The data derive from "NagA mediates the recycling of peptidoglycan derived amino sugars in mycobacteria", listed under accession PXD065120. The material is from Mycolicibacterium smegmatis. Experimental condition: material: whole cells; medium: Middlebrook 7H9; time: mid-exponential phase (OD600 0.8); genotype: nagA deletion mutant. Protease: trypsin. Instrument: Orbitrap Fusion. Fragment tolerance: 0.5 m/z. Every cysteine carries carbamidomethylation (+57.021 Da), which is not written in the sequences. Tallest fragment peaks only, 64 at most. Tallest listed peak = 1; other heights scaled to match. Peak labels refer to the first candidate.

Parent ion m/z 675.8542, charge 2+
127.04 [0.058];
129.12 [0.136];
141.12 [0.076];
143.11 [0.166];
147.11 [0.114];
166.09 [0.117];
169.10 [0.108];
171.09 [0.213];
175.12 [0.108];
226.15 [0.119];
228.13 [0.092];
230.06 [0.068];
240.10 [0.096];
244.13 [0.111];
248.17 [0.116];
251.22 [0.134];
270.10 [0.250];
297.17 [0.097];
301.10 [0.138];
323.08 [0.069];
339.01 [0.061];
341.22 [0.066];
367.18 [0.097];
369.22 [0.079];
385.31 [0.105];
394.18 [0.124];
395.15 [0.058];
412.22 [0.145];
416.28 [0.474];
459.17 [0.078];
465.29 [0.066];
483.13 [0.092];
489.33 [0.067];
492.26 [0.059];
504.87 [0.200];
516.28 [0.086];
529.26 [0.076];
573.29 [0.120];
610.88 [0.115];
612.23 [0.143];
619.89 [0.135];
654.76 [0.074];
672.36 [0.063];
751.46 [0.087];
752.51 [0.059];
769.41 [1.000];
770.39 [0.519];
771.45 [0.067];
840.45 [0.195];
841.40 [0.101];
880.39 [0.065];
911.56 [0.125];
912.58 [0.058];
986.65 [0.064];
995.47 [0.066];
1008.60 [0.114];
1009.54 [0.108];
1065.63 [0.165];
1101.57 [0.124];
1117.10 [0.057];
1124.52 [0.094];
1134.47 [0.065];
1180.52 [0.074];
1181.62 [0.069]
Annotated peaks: y(1) +K (147.11) | y(2) +P (244.13) | y(3) +G (301.10) | y(5) +GT (459.17) | y(6) +N (573.29) | y(7) +V (672.36) | y(8) +P (769.41) | y(8)++ (385.31) | y(9) +A (840.45) | y(10) +A (911.56) | y(11) +P (1008.60) | y(11)++ (504.87) | y(12) +G (1065.63) | y(13) +D (1180.52) | b(2) +VA (171.09) | y(1)-H2O (129.12) | y(2)-H2O (226.15) | y(8)-H2O (751.46) | a(2) (143.11) | a(5) (412.22) | y(8) isotope (770.39) | y(9) isotope (841.40) | y(10) isotope (912.58) | y(13) isotope (1181.62)
Top candidate: VADGPAAPVNGTGPK (prob. 0.99)
PTMs: none
Theoretical neutral mass: 1349.6939 Da
Share of listed intensity explained: 51%
Measured neutral mass: 1349.694 Da
Order not fixed by the main ion series: V1-A2, G11-T12